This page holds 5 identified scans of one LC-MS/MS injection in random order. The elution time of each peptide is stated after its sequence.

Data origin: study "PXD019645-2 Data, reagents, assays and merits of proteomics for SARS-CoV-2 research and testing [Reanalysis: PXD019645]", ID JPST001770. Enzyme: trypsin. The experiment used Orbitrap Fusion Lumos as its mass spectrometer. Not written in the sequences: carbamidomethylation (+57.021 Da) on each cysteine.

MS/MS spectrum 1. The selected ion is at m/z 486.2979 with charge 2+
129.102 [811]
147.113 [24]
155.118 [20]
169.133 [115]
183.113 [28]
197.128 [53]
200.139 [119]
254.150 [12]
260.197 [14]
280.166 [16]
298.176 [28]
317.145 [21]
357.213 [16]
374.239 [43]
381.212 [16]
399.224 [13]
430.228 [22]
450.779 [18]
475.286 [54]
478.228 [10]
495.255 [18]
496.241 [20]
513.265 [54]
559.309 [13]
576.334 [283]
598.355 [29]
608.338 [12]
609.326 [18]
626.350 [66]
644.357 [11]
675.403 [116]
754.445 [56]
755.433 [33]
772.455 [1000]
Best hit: AKPVTTNLK
Confidence: confident, 99%
Fragment assignments: 147.113 y1; 260.197 y2; 374.239 y3; 475.286 y4; 576.334 y5; 675.403 y6; 772.455 y7; 450.779 y8^2; 200.139 b2; 598.355 b6; 129.102 y1-18; 357.213 y3-17; 559.309 y5-17; 754.445 y7-18; 755.433 y7-17; 183.113 b2-17; 280.166 b3-17; 169.133 internal PV-28; 197.128 internal PV; 298.176 internal PVT; 317.145 internal TTN; 399.224 internal PVTT; 430.228 internal TTNL; 513.265 internal PVTTN; 626.350 internal PVTTNL
Eluted at 3.2 min

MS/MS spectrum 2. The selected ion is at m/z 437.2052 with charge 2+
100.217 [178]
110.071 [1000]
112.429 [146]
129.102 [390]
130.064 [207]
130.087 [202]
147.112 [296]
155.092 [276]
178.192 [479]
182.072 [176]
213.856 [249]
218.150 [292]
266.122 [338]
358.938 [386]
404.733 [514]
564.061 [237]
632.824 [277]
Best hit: HQM[Oxidation]GWAK
Confidence: probable, 95%
Fragment assignments: 147.112 y1; 218.150 y2; 266.122 b2; 129.102 y1-18; 130.087 y1-17; 110.071 H immonium
Eluted at 2.4 min

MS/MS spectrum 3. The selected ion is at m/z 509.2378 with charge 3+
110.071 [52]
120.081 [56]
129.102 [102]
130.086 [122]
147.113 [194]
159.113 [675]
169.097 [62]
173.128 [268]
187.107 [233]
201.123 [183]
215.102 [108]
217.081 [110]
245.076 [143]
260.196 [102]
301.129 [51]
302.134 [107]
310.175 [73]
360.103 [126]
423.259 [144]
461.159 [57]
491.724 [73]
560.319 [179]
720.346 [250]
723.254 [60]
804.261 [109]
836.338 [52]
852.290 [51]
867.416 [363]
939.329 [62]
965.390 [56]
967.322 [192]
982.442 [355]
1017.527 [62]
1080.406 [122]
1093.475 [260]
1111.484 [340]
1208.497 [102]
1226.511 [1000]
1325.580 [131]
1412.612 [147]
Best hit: LSVDEDFCHYLK
Confidence: confident, 99%
Fragment assignments: 147.113 y1; 260.196 y2; 423.259 y3; 560.319 y4; 720.346 y5; 867.416 y6; 982.442 y7; 491.724 y7^2; 1111.484 y8; 1226.511 y9; 1325.580 y10; 1412.612 y11; 201.123 b2; 129.102 y1-18; 130.086 y1-17; 1093.475 y8-18; 1208.497 y9-18; 173.128 a2; 159.113 internal SV-28; 169.097 internal SV-18; 187.107 internal SV; 215.102 internal VD; 217.081 internal DE-28; 245.076 internal DE; 301.129 internal HY; 302.134 internal SVD; 360.103 internal DED; 461.159 internal CHY; 110.071 H immonium; 120.081 F immonium
Eluted at 11.1 min

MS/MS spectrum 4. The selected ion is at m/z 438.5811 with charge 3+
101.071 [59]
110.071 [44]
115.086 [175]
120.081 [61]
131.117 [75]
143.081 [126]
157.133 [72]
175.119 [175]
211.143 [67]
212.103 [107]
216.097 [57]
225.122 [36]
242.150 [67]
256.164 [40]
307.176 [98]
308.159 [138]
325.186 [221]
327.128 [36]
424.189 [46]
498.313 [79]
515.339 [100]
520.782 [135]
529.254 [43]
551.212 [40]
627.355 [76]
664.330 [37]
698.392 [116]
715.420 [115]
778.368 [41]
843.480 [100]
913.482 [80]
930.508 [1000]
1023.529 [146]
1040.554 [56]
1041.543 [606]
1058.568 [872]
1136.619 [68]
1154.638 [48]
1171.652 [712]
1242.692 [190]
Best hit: AALQSQAEALRR
Confidence: confident, 99%
Fragment assignments: 175.119 y1; 515.339 y4; 715.420 y6; 843.480 y7; 930.508 y8; 1058.568 y9; 1171.652 y10; 1242.692 y11; 143.081 b2; 256.164 b3; 498.313 y4-17; 627.355 y5-17; 698.392 y6-17; 913.482 y8-17; 1040.554 y9-18; 1041.543 y9-17; 520.782 y9-18^2; 115.086 a2; 216.097 internal QS; 242.150 internal LQ; 101.071 Q immonium
Eluted at 5.5 min

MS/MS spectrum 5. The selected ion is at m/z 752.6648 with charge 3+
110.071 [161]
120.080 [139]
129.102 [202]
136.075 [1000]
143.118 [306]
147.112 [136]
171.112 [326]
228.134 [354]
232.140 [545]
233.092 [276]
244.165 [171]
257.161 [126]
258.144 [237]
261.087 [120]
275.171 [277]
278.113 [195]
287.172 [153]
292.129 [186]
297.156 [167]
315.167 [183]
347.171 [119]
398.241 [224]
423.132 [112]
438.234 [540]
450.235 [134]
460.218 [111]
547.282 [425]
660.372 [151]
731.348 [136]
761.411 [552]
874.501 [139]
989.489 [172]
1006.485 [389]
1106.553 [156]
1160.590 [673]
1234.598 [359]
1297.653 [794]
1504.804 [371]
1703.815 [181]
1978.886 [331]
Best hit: YNCDFCVHGNDITLTVDGR
Confidence: confident, 99%
Fragment assignments: 232.140 y2; 347.171 y3; 547.282 y5; 660.372 y6; 761.411 y7; 874.501 y8; 1160.590 y11; 1297.653 y12; 1703.815 y15; 1978.886 y17; 278.113 b2; 261.087 b2-17; 423.132 internal CDF; 110.071 H immonium; 120.080 F immonium; 136.075 Y immonium
Eluted at 10.9 min